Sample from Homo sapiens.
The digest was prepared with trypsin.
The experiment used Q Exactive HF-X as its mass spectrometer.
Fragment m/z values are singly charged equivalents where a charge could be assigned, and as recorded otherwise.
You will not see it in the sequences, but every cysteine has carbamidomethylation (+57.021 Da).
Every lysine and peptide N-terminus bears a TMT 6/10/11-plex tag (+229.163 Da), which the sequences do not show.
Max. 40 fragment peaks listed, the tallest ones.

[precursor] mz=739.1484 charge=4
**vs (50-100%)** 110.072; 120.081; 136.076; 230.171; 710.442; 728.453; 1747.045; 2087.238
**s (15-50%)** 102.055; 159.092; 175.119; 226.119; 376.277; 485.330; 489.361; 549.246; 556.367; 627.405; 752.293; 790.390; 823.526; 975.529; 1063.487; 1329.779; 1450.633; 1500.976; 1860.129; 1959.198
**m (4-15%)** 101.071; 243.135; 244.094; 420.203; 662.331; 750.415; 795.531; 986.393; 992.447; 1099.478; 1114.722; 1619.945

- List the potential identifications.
  AALAATLEEYKATVASDQIEMNR
Match probability: 0.99
Not ruled out: none found

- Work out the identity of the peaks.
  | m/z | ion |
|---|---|
| 101.071 | imm Q |
| 102.055 | imm E |
| 136.076 | imm Y |
| 175.119 | y1 |
| 230.171 | whole tag |
| 420.203 | y3 |
| 485.330 | b3 |
| 549.246 | y4 |
| 556.367 | b4 |
| 627.405 | b5 |
| 662.331 | y5 |
| 710.442 | b6-H2O |
| 728.453 | b6 |
| 790.390 | y6 |
| 823.526 | b7-H2O |
| 992.447 | y8 |
| 1063.487 | y9 |
| 1619.945 | b11 |

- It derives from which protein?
  Cytospin-A (SPECC1L, Q69YQ0), residues 556 to 578.

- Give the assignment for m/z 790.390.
  The peak at m/z 790.390 is assigned to y6, which represents the last 6 residues (QIEMNR), charge 1+.

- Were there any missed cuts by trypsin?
  The enzyme failed to cut after K11, giving a count of 1.

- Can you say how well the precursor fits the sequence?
  Taking 739.1481 as the calculated m/z, the error equals +0.4 ppm.